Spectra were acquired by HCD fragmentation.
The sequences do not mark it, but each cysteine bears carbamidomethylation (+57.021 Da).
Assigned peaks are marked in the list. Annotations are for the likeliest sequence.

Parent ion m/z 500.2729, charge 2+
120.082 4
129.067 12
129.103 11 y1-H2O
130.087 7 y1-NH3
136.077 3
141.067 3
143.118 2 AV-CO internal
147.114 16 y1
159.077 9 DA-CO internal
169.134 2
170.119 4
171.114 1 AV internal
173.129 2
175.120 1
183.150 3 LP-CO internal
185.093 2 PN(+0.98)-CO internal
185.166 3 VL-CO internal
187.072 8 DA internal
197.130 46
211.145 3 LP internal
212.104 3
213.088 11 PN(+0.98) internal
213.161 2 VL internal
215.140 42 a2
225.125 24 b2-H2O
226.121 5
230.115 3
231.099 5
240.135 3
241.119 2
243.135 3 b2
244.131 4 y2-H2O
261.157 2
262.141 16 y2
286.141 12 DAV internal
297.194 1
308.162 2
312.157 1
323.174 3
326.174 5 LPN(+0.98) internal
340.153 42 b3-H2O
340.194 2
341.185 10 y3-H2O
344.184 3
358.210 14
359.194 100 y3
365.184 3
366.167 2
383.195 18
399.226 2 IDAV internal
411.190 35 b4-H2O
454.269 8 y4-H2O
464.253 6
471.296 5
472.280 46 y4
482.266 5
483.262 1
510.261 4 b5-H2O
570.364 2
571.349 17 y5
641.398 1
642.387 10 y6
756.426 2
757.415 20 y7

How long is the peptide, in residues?
A total of 9 residues.

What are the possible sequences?
EIDAVLPN(+0.98)K
ID confidence: near certain, 99%
Alternative assignments: none in contention

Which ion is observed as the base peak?
Ion y3 is the peak at m/z 359.194: the last 3 residues (PNK), charge 1+.

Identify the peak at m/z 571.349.
You are looking at y5 at m/z 571.349, which corresponds to the last 5 residues (VLPNK), charge 1+.

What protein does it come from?
Cytochrome P450 3A4 (CYP3A4, P08684), residues 334 to 342 (shared; other genes: 2).